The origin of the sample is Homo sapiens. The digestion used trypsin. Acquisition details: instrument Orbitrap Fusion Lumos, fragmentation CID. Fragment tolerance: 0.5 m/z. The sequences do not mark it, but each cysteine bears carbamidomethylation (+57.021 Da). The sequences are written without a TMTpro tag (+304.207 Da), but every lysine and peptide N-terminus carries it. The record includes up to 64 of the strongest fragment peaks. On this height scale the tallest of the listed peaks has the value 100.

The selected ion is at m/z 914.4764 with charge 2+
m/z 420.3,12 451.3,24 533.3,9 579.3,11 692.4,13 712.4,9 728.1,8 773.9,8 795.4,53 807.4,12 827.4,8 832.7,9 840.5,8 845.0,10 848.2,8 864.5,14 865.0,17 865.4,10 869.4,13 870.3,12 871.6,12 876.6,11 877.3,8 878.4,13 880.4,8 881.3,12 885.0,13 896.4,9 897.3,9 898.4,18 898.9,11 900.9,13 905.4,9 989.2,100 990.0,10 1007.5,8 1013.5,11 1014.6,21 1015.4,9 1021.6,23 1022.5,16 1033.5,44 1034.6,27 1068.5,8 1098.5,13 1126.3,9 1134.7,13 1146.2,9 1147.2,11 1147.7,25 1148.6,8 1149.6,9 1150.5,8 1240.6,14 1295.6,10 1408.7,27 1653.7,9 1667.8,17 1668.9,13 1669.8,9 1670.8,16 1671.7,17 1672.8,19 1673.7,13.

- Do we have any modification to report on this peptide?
  No modifications to list.

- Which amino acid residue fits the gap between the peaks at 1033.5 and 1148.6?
  The spacing comes out at 115.1. That corresponds to aspartate (D), residue mass 115.0.

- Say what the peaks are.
  807.4 y6 | 1033.5 y8 | 1148.6 y9 | 1295.6 y10 | 1408.7 y11 | 420.3 b1 | 533.3 b2 | 795.4 b4 | 1021.6 b6 | 1134.7 b7 | 1653.7 b11 | 827.4 b11(2+) | 905.4 p-18(2+) | 1022.5 b6 isotope | 1034.6 y8 isotope

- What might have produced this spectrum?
  DLFDLILTCEER (99%)

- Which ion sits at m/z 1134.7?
  The ion observed at m/z 1134.7 is b7. It represents the first 7 residues (DLFDLIL), charge 1+.

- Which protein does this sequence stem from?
  RNA polymerase II subunit A C-terminal domain phosphatase SSU72 (SSU72, Q9NP77), residues 103 to 114.